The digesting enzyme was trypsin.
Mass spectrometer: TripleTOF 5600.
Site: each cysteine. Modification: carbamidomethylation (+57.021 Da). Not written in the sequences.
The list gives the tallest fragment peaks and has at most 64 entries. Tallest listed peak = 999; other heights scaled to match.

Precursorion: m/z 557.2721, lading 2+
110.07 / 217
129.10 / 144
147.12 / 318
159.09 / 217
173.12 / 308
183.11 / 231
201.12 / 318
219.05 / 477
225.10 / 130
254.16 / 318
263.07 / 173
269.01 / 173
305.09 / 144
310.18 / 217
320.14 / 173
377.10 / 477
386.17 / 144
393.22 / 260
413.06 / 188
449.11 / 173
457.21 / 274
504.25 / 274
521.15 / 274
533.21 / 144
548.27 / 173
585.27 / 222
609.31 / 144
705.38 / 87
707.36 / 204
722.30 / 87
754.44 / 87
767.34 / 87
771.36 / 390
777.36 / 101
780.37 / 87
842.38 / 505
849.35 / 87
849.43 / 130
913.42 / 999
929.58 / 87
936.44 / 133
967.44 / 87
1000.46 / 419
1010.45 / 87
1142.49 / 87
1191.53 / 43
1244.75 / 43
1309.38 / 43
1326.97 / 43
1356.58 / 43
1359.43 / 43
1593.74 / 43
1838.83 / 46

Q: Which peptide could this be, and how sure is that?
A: LSAAWQM(ox)YK (0.99)

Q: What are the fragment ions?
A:
129.10 y1-H2O
147.12 y1
159.09 immonium W
183.11 b2-H2O
201.12 b2
310.18 y2
386.17 y5++
457.21 y3
548.27 precursor-H2O++
585.27 y4
771.36 y5
842.38 y6
849.43 y7-CH4SO
913.42 y7
967.44 b8
1000.46 y8

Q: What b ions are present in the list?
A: b2 and b8.